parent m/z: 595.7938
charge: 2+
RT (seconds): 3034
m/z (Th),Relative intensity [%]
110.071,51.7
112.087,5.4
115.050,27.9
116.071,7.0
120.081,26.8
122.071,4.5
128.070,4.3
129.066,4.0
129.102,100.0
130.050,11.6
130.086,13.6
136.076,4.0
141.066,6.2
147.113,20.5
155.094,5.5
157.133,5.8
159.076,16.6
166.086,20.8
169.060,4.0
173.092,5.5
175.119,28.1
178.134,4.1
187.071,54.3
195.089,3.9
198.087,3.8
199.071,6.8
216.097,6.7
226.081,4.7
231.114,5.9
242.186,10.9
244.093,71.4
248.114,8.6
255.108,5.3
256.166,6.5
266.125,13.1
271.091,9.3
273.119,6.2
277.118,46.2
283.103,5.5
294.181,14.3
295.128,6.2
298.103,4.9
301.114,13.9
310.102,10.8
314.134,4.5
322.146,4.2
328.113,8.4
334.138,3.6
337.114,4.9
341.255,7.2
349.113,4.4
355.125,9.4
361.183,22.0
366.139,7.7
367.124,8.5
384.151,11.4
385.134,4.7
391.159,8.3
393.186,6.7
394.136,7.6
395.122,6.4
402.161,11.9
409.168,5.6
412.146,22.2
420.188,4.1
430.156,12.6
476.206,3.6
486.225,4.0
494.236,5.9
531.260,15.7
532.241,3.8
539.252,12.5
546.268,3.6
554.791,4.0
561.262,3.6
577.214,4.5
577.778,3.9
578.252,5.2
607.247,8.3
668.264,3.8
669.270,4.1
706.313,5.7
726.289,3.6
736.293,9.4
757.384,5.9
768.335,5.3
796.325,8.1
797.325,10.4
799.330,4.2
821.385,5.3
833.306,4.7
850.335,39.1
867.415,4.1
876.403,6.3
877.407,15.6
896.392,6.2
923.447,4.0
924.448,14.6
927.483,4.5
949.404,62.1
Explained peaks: y1 +R at 175.119, y3 +GE at 361.183, y4 +D at 476.206, y5 +M at 607.247, y6 +E at 736.293, y7 +N at 850.335, y8 +V at 949.404, y9²⁺ +K at 539.252, b2 +LK at 242.186, b3 +V at 341.255, y7-NH3 at 833.306, immonium R-NH3 at 112.087
Best match: LKVNEMDGER - secure
Modified residues: none
Chemical formula: C48H83N15O18S
Mass error: -2.6 ppm
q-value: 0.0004
Protein match: Liprin-beta-1 (Ppfibp1, Q8C8U0)
Protein positions: 212-221
Organism: Mus musculus
Residues the ladder does not order: G8-E9

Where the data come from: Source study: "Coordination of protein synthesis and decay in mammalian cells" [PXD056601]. Taxon: Mus musculus. Proteolysis: trypsin. Which instrument and fragmentation? Orbitrap Exploris 480 and HCD.